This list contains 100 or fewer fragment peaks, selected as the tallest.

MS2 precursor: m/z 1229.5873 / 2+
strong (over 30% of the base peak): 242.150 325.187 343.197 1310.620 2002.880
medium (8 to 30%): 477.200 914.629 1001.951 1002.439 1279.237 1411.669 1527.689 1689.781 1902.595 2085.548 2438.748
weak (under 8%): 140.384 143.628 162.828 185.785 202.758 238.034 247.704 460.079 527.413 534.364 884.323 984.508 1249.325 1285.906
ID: QIDVDTVFEVEDENMILASYK (60%)
Peaks accounted for:
242.150: b2
1001.951: y17^2+
1411.669: y12

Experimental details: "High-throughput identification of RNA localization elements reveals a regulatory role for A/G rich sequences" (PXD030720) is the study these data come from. The sample was sourced from Mus musculus. Sample conditions: material: RNA pull-down eluate from differentiated neuronal cell lysate; extract: desthiobiotinylated RNA affinity purification. Proteins were cut into peptides with trypsin. Acquisition was done on Q Exactive HF. Peaks come from MaxQuant's processed lists, in which most multiply charged fragments are given as 1+.